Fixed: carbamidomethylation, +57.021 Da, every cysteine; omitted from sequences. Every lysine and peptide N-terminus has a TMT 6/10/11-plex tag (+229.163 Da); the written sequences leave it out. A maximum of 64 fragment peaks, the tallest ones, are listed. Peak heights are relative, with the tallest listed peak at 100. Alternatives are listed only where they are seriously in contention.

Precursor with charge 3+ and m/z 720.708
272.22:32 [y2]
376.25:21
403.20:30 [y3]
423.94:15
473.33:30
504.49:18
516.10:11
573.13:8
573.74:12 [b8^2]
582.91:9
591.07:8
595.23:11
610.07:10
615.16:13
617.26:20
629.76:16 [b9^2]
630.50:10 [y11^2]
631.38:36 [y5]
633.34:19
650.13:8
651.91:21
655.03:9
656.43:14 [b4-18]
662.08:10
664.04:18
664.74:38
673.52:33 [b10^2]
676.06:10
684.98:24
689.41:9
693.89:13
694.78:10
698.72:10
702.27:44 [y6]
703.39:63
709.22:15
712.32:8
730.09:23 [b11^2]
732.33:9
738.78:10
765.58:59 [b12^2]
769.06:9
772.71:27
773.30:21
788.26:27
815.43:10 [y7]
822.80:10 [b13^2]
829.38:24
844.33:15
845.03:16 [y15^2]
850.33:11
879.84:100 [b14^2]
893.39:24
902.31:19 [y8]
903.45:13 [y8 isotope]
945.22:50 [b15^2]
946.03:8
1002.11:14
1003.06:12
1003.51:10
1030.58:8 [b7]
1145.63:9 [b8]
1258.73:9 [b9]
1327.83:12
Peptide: IEDSINEDLSLADLMPR
ID confidence: 0.99
Modified residues: only the fixed ones; Cleavages seen: 11 of 16; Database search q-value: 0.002; Measured neutral mass: 2159.102 Da; Order not shown by the fragments: I1-E2, D3-N6, P16-R17

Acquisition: The origin of the sample is Mus musculus. CAPTURE2.0 biotin pull-down eluates digested on S-Trap micro columns, TMTsixplex labelled and pooled; nanoLC on ACQUITY BEH C18 column coupled to Orbitrap Eclipse Tribrid, LC-MS/MS. Sample conditions: strain: embryonic stem cells; material: cells; extract: CAPTURE2.0 biotin pull-down (biotinylated dCas9 with MIR-targeting sgRNAs). Enzyme used for proteolysis: trypsin. Tandem mass spectra were obtained on Orbitrap Eclipse by means of CID fragmentation. MS2 resolution: low (0.5 m/z tolerance).